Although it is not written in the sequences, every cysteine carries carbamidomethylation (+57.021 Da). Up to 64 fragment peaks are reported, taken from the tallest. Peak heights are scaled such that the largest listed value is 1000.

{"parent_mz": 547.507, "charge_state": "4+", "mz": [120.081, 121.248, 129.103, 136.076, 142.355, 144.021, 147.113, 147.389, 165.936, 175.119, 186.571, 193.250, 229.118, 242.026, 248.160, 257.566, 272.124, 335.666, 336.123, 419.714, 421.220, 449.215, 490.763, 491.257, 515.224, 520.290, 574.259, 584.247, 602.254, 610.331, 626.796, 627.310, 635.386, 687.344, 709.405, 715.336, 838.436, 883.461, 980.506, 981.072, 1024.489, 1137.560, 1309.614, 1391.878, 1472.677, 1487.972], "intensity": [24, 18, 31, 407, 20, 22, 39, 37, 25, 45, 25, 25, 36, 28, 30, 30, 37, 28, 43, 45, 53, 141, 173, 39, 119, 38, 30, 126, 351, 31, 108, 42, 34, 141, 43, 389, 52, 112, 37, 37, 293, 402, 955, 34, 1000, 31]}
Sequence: GRADDSIYGDIGEYSAGERR (fairly confident, 90%)
Modified residues: none | Calculated mass: 2185.9988 Da | Intensity explained: 77% | Bonds covered: 9 of 19 | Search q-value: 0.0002 | From protein: Protein Red (LOC113494333, A0A7E5VJI1) | Taxon: Trichoplusia ni | Precursor neutral mass: 2185.999 Da | Stretches of unproven order: G1-D5, G12-E13, Y14-R19
Labelled peaks: 136.076 is imm. Y | 175.119 is y(1)+ | 229.118 is DI internal | 419.714 is y(7)++ | 515.224 is b(5)+ | 574.259 is a(6)+ | 584.247 is b(6)-H2O+ | 602.254 is b(6)+ | 626.796 is y(11)++ | 687.344 is a(7)+ | 715.336 is b(7)+ | 1024.489 is y(9)+ | 1137.560 is y(10)+ | 1309.614 is y(12)+ | 1472.677 is y(13)+

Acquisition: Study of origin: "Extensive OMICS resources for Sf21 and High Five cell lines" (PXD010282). The study's record names Spodoptera frugiperda and Trichoplusia ni. Cleaved with trypsin. The software merged each recognised isotope cluster into one peak at charge 1.